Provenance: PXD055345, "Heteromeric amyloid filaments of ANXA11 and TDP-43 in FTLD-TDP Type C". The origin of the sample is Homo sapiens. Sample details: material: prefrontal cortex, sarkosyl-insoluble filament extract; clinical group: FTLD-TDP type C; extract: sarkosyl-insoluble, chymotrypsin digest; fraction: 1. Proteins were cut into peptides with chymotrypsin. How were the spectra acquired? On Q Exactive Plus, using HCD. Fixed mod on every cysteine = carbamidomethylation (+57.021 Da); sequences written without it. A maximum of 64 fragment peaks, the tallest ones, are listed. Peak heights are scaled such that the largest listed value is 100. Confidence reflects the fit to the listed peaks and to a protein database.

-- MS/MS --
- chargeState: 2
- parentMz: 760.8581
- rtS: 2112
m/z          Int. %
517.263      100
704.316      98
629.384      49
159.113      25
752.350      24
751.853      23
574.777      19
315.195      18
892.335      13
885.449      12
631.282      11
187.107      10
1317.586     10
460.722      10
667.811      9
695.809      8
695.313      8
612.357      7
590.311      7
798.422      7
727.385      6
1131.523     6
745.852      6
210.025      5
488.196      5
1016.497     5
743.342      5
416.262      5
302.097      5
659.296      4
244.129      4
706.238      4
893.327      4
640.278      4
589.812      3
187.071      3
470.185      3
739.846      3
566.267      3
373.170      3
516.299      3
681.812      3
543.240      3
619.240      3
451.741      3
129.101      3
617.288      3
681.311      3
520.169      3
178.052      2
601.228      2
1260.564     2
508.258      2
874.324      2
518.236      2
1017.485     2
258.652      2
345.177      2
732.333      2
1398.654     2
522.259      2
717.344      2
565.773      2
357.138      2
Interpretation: SVGEDMSADGRRQL (0.99)
Mass error: -2.1 ppm | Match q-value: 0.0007 | Residues the ladder does not order: S7-D9, G10-R11
Annotated peaks: 416.262 = y_3 +RQL; 629.384 = y_5 +GR; 451.741 = y_8++ +SAD; 517.263 = y_9++ +M; 574.777 = y_10++ +D; 667.811 = y_12++ +GE; 717.344 = y_13++ +V; 187.107 = b_2 +SV; 244.129 = b_3 +G; 373.170 = b_4 +E; 488.196 = b_5 +D; 619.240 = b_6 +M; 892.335 = b_9 +SAD; 631.282 = b_12++ +GRR; 695.313 = b_13++ +Q; 612.357 = y_5-NH3; 727.385 = y_6-NH3; 798.422 = y_7-NH3; 885.449 = y_8-NH3; 1016.497 = y_9-NH3; 508.258 = y_9-H2O++; 1131.523 = y_10-NH3; 565.773 = y_10-H2O++; 566.267 = y_10-NH3++; 1260.564 = y_11-NH3; 1317.586 = y_12-NH3; 659.296 = y_12-NH3++; 470.185 = b_5-H2O; 601.228 = b_6-H2O; 874.324 = b_9-H2O; 159.113 = a_2; 345.177 = a_4; 751.853 = precursor-H2O++; 752.350 = precursor-NH3++; 187.071 = internal GE; 302.097 = internal GED; 695.809 = b_13++ M+1